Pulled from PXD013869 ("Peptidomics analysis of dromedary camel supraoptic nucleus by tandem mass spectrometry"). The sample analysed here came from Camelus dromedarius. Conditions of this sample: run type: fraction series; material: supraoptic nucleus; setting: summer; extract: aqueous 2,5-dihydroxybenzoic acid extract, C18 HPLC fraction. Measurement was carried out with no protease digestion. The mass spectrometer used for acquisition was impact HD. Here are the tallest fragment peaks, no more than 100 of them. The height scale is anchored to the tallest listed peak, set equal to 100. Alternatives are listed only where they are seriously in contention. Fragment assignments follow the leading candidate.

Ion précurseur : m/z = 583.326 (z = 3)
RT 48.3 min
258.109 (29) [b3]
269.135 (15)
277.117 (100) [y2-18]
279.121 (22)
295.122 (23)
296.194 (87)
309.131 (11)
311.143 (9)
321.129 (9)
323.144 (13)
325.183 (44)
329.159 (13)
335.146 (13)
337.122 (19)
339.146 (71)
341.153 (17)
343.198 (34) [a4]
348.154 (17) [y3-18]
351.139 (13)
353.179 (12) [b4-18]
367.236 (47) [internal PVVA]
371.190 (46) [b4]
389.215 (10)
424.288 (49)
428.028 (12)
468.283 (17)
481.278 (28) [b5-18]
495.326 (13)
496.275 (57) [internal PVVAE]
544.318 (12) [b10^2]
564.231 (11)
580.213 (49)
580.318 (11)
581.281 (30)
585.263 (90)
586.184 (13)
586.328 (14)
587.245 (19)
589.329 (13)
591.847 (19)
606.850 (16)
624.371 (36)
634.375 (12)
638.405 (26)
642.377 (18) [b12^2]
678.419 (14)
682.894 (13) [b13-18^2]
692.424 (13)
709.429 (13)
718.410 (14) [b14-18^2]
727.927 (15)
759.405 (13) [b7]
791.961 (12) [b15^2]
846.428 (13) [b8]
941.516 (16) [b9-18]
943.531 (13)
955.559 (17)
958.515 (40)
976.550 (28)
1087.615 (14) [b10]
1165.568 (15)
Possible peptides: {"EAGLKPYSLKPVVAEF": "90%"}
Modified residues: none | Chemical formula: C83H130N18O23 | Matched intensity: 33% | Bonds covered: 7 of 15 | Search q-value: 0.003 | Measured neutral mass: 1746.956 Da | Residues whose order the peaks leave open: E1-G3, K5-Y7, L9-K10, P11-V12, V13-E15